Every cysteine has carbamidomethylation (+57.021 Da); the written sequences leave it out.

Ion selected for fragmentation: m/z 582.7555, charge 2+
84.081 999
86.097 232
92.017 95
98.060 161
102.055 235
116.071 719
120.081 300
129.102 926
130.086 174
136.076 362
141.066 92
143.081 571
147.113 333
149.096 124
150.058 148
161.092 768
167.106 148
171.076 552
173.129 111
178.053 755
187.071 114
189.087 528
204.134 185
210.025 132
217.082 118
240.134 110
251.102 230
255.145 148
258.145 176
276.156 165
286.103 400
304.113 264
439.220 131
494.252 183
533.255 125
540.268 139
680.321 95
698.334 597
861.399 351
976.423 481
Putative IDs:
1) STDYGTTYEK (very strong, 99%)
Chemical formula: C50H73N11O21 | Theoretical neutral mass: 1163.4982 Da | Precursor mass error: -1.5 ppm | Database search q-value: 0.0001 | Neutral mass: 1163.496 Da | Residues whose order the peaks leave open: S1-T2, G5-T6
Labelled peaks: 84.08 -> K-NH3 immonium, 102.06 -> E immonium, 129.10 -> y1-H2O+, 130.09 -> y1-NH3+, 136.08 -> Y immonium, 147.11 -> y1+, 161.09 -> a2+, 171.08 -> b2-H2O+, 189.09 -> b2+, 217.08 -> TD internal, 258.15 -> y2-H2O+, 276.16 -> y2+, 286.10 -> b3-H2O+, 304.11 -> b3+, 439.22 -> y3+, 540.27 -> y4+, 680.32 -> y6-H2O+, 698.33 -> y6+, 861.40 -> y7+, 976.42 -> y8+

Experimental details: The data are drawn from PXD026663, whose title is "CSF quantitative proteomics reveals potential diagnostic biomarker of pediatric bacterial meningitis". Sample origin: Homo sapiens. Proteolysis was carried out with trypsin. MS/MS acquired on Q Exactive. The software merged each recognised isotope cluster into one peak at charge 1.